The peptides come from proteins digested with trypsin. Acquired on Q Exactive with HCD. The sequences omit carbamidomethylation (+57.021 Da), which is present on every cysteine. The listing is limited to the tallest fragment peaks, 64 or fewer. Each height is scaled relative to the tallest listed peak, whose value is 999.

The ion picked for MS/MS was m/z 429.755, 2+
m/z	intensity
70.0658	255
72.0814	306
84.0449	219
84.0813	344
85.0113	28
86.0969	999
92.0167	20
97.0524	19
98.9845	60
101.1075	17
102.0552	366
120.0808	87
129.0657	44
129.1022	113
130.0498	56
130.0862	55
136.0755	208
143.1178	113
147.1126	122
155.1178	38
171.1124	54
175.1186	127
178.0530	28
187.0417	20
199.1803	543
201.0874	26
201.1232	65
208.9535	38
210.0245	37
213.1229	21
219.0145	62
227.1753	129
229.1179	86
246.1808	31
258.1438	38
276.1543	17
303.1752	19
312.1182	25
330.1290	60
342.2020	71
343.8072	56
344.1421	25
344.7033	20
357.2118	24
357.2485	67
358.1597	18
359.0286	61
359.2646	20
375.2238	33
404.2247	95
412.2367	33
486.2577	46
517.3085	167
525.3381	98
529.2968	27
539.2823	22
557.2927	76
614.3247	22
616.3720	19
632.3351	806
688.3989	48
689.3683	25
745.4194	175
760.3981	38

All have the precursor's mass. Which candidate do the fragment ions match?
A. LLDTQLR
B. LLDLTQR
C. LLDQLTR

Best fit: B

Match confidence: high, 99%
Annotated peaks:
- 86.10: imm L/I
- 632.34: y5+
- 199.18: a2+
- 84.04: imm Q-NH3
- 745.42: y6+
- 517.31: y4+
- 227.18: b2+
- 175.12: y1+
- 404.22: y3+
- 229.12: int(LD)
- 342.20: b3+
- 201.12: int(LD-CO)
- 614.32: y5-H2O+
- 303.18: y2+